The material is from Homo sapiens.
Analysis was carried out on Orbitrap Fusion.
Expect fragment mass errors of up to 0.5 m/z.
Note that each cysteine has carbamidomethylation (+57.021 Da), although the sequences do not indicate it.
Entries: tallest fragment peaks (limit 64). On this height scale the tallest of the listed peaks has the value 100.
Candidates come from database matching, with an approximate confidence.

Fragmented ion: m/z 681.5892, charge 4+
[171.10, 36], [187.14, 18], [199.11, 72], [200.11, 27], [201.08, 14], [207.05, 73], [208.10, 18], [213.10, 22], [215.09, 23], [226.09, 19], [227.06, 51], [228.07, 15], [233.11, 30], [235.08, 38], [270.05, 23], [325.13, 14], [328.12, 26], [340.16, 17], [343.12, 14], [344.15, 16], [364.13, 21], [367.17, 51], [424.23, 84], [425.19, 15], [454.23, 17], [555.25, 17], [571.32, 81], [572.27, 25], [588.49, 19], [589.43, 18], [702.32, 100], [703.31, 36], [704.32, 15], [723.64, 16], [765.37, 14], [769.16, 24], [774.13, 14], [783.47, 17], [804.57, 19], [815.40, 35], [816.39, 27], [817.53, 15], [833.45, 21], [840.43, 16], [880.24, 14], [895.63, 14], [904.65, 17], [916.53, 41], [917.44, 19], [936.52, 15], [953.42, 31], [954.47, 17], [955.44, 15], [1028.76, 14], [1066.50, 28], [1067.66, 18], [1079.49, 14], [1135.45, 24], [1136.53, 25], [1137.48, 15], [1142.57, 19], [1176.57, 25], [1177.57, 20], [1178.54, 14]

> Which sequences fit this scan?
TPELNLDQFHDK[+8.0142]TPYTIMFGPDK[+8.0142] (0.99)

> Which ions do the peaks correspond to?
y2 +DK[+8.0142] (270.05), y3 +P (367.17), y4 +G (424.23), y5 +F (571.32), y6 +M (702.32), y7 +I (815.40), y8 +T (916.53), y9 +Y (1079.49), y10 +P (1176.57), y14^2+ (833.45), y17^2+ +DQF (1028.76), b2 +TP (199.11), b3 +E (328.12), b5 +LN (555.25), b7 +LD (783.47), b15^2+ (904.65), b15-18^2+ (895.63), a2 (171.10), y4 13C (425.19), y5 13C (572.27), y6 13C (703.31), y8 13C (917.44)

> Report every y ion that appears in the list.
y2, y3, y4, y5, y6, y7, y8, y9, y10, y14 and y17.